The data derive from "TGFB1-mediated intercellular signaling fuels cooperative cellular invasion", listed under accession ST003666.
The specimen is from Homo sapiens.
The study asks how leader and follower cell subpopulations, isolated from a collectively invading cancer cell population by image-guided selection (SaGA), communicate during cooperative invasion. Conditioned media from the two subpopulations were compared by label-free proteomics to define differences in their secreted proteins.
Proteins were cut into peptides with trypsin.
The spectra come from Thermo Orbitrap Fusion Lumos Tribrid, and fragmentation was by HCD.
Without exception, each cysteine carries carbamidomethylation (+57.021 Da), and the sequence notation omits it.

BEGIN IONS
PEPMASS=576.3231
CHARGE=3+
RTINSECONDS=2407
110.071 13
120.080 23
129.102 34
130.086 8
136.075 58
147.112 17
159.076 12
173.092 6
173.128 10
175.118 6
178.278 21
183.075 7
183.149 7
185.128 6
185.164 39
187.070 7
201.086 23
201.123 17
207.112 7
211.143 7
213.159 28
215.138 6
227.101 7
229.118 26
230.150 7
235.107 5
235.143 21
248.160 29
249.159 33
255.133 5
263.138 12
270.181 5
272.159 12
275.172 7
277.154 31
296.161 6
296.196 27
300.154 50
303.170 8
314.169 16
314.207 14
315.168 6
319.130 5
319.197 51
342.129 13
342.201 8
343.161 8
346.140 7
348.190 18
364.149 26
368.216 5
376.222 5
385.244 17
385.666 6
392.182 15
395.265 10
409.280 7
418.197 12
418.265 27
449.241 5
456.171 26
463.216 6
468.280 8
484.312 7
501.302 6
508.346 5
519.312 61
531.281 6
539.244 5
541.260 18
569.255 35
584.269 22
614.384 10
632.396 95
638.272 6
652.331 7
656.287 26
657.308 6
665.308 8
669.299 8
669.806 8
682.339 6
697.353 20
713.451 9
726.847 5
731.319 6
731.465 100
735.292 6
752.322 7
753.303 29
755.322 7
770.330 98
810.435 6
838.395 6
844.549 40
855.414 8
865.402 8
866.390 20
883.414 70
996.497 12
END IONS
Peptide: DAKPEDNLLVLTVATK (very high, 99%)
Mods: none; Chemical formula: C76H131N19O26; Matched intensity: 61%; Backbone bonds with an ion: 13 of 15; Protein match: Procollagen-lysine,2-oxoglutarate 5-dioxygenase 1 (PLOD1, Q02809); Position in protein: 21-36; Taxon: Homo sapiens; Precursor neutral mass: 1725.947 Da
Interpreted peaks: 129.102 = y1-H2O, 130.086 = y1-NH3, 147.112 = y1, 159.076 = a2, 173.092 = internal AT, 185.164 = internal LV-CO, 187.070 = b2, 201.123 = y4-NH3 2+, 213.159 = internal LV, 215.138 = internal LT, 227.101 = internal PE, 230.150 = y2-H2O, 248.160 = y2, 272.159 = internal TVA, 296.196 = internal VLT-H2O, 314.207 = internal VLT, 315.168 = b3, 319.197 = y3, 342.129 = internal PED, 343.161 = internal DNL, 385.244 = internal LTVA, 385.666 = b7 2+, 418.265 = y4, 456.171 = internal PEDN, 501.302 = y5-H2O, 519.312 = y5, 541.260 = b5, 569.255 = internal PEDNL, 614.384 = y6-H2O, 632.396 = y6, 638.272 = b6-H2O, 656.287 = b6, 682.339 = internal PEDNLL, 713.451 = y7-H2O, 731.465 = y7, 752.322 = b7-H2O, 753.303 = b7-NH3, 770.330 = b7, 844.549 = y8, 855.414 = a8, 865.402 = b8-H2O, 866.390 = b8-NH3, 883.414 = b8, 996.497 = b9